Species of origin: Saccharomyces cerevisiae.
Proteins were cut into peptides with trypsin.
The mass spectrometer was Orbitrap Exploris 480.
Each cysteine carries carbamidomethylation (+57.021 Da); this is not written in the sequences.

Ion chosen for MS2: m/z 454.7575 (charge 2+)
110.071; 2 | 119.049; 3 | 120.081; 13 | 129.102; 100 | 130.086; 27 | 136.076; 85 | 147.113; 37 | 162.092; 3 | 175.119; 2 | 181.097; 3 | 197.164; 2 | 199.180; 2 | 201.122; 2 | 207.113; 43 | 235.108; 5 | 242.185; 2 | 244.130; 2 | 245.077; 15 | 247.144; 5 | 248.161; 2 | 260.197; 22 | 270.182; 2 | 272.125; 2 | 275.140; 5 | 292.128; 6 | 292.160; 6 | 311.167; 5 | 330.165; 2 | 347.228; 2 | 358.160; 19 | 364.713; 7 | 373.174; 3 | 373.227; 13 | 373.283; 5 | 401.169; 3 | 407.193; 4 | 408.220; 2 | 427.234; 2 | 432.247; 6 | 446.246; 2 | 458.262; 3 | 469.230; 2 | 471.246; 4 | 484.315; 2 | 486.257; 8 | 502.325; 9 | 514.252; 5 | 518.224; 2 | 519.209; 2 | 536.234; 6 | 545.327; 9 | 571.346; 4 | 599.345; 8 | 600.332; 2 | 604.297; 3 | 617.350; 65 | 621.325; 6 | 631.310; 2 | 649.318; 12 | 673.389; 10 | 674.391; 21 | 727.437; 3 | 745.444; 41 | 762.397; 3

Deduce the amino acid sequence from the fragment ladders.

The neutral mass of the precursor (m/z 454.7575, 2+) is 907.500 Da.

y series from the C-terminal end, starting value H2O + H+ (19.018):
y1 147.113: +128.095 = K
y2 260.197: +113.084 = L/I
y3 373.283: +113.086 = L/I
y4 502.325: +129.042 = E
y5 617.350: +115.025 = D
y6 745.444: +128.094 = K
Spacing between the final y ion and MH+: 163.06 = Y

b ladder (N-terminus first), start = proton (1.007):
b? 407.193: +406.186 = a gap, not read here
b? 536.234: +129.041 = E
b? 649.318: +113.084 = L/I
b? 762.397: +113.079 = L/I
Step from the last b ion to MH+ less water: 128.10 = K

The peptide that matches is YKDEIIK, with a calculated mass of 907.501 Da. The ladders do not distinguish L from I.

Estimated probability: 99%
Assignments:
129.10	y(1)-H2O
130.09	y(1)-NH3
136.08	imm Y
147.11	y(1)
242.19	y(2)-H2O
244.13	KD internal
245.08	DE internal
260.20	y(2)
275.14	b(2)-NH3
358.16	DEI internal
364.71	y(6)-NH3++
373.17	KDE internal
373.23	y(6)++
373.28	y(3)
407.19	b(3)
446.25	p-NH3++
471.25	DEII internal
484.32	y(4)-H2O
486.26	KDEI internal
502.33	y(4)
518.22	b(4)-H2O
519.21	b(4)-NH3
536.23	b(4)
599.35	y(5)-H2O
617.35	y(5)
621.33	a(5)
631.31	b(5)-H2O
649.32	b(5)
727.44	y(6)-H2O
745.44	y(6)
762.40	b(6)